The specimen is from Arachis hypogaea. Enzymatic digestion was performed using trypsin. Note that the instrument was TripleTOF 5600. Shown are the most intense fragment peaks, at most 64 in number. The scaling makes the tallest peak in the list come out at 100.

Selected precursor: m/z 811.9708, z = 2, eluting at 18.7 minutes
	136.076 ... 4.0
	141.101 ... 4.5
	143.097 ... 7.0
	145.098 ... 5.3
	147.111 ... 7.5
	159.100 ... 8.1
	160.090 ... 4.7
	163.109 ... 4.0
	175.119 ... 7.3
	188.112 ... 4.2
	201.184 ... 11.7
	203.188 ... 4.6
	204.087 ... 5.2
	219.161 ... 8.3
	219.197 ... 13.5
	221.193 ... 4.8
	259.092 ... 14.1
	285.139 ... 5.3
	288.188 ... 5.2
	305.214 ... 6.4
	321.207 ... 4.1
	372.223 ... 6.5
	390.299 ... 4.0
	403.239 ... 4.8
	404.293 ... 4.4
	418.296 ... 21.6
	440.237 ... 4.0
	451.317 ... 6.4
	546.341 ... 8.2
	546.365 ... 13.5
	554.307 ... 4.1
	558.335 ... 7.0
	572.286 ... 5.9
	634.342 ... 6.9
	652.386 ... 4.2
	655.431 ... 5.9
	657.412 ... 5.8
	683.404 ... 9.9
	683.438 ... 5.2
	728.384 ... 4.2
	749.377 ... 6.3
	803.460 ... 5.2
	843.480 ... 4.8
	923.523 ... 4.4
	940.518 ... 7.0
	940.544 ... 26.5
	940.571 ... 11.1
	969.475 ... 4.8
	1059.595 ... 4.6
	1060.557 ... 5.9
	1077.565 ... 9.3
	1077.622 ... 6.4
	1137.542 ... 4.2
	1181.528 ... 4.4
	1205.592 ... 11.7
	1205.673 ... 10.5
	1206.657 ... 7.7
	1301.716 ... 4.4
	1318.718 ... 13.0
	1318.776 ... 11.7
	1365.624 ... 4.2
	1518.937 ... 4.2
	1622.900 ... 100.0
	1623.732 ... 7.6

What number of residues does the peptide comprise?
A total of 11 residues.

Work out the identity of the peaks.
ion	m/z
y1 +R	175.119
y5	558.335
y6 +V	657.412
y7 +W	843.480
y8 +P	940.544
y10 +QH	1205.673
b1 +[+304.2054]-L	418.296
b2 +Q	546.365
b3 +H	683.404
y8-NH3	923.523
y9-NH3	1060.557
a1	390.299
a3	655.431
precursor-NH3²⁺	803.460
internal PWVGIV	652.386
cleaved tag	305.214

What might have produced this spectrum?
[+304.2054]-LQHPWVGIVNR
Conf.: 0.99

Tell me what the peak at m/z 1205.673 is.
The peak at m/z 1205.673 comes from y10, that is, the last 10 residues (QHPWVGIVNR), charge 1+.

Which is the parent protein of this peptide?
Dynamin-related protein 1E (Ahy_B09g095529, A0A444XEG6), residues 238 to 248 (other genes whose proteins hold it: 4).

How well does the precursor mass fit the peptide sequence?
The m/z calculates to 811.9753, so the error is -5.5 ppm.

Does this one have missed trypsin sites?
Zero missed sites.